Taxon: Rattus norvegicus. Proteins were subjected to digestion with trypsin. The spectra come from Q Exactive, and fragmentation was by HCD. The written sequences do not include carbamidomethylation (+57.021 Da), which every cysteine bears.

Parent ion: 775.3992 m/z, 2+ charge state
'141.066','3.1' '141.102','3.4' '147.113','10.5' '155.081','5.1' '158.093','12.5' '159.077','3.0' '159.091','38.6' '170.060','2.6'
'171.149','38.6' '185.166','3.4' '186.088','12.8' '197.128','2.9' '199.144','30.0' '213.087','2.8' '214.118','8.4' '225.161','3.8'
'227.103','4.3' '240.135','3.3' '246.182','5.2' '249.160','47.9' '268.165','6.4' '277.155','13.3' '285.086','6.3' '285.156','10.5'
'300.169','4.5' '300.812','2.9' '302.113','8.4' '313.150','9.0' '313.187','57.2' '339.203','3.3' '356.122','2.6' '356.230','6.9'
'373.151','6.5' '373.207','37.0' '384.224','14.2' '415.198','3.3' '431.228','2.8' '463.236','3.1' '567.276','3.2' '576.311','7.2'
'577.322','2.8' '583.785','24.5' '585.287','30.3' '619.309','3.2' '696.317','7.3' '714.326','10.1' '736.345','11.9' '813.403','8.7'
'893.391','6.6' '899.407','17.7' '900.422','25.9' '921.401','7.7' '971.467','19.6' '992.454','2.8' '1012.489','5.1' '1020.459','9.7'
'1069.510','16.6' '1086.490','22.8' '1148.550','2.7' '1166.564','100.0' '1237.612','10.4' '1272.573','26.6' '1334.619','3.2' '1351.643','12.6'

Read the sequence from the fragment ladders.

Precursor m/z = 775.3992, charge = 2+, neutral mass = 1548.784 Da.

From a start of water plus a proton (19.018), the y ions read from the C-terminal end:
y1 147.113: +128.095 = K
y2 246.182: +99.069 = V
y(n) 576.311: +330.129 = a gap (residues unknown)
y(n) 736.345: +160.034 = C(+57.02)
y(n) 899.407: +163.062 = Y
y(n) 1012.489: +113.082 = L/I
y(n) 1069.510: +57.021 = G
y(n) 1166.564: +97.054 = P
y(n) 1237.612: +71.048 = A
y(n) 1351.643: +114.031 = N
Delta mass, final y ion to intact peptide (MH+): 198.15 = maybe V + V

b ladder from the N-terminus, baseline proton = 1.007:
b2 199.144: +198.137 = maybe V + V
b3 313.187: +114.043 = N
b4 384.224: +71.037 = A

Together the steps give <198.137>NAPGLYC<330.129>VK, with each open stretch written as its mass. Any L could be I.

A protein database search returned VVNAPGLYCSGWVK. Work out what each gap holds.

- VV: calculated 198.137, observed 198.137
- SGW: calculated 330.133, observed 330.129
Calculated mass 1548.776 Da; observed 1548.784 Da.

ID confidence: almost certain
Identified fragments:
147.11 → y1
155.08 → int. PG
158.09 → int. NA-CO
159.09 → imm(W)
171.15 → a2
186.09 → int. NA
199.14 → b2
214.12 → int. VN
246.18 → y2
268.17 → int. PGL
285.16 → int. VNA
313.19 → b3
339.20 → int. APGL
356.23 → a4
384.22 → b4
431.23 → int. PGLY
576.31 → y5
583.79 → y10^2
619.31 → y11^2
736.35 → y6
899.41 → y7
1012.49 → y8
1069.51 → y9
1148.55 → y10-H2O
1166.56 → y10
1237.61 → y11
1334.62 → y12-NH3
1351.64 → y12
Looks chimeric with: YLWDASVEPDPEK, charge 2, m/z 774.86; its peaks: b2 277.16, y3 373.21, b3 463.24, y5 585.29, y6 714.33, y7 813.40, y9 971.47, y10 1086.49, y11 1272.57